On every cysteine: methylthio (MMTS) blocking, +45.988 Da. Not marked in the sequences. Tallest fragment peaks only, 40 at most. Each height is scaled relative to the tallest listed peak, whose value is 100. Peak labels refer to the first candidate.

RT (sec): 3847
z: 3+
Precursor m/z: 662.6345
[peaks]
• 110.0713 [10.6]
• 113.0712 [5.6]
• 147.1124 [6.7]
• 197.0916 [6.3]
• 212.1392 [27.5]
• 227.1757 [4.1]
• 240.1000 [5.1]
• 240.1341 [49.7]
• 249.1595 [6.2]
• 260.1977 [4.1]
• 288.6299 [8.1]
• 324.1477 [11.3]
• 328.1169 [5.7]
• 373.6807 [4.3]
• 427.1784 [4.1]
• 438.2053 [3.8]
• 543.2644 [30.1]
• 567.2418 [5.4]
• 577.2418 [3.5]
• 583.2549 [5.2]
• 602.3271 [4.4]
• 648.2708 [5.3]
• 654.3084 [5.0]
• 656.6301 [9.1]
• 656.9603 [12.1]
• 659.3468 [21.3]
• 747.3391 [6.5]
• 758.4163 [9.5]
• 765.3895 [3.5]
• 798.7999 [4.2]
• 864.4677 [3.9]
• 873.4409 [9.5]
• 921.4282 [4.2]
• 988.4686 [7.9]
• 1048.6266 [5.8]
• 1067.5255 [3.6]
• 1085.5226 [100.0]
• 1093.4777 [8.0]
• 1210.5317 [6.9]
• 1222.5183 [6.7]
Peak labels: imm(H) = 110.0713; y1+ = 147.1124; b2-NH3+ = 240.1000; y2+ = 260.1977; b5-H2O++ = 288.6299; b6-H2O++ = 324.1477; b7-H2O++ = 373.6807; b8-H2O++ = 438.2053; b6-NH3+ = 648.2708; precursor-H2O+++ = 656.6301; precursor-NH3+++ = 656.9603; b7-NH3+ = 747.3391; b14-NH3++ = 798.7999; y7+ = 921.4282; y9+ = 1093.4777; y10+ = 1222.5183
Best match: QQAEHAVEGDCDFHILK
Conf.: very likely, 90%
Modifications: only the fixed ones | Precursor mass error: +2.3 ppm | Bonds covered: 5 of 16 | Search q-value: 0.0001 | Stretches of unproven order: Q1-V7, G9-D10, C11-I15

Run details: Organism(s): Rattus norvegicus. Enzyme: trypsin. The measurements used Orbitrap Exploris 480 as the mass spectrometer and HCD for fragmentation.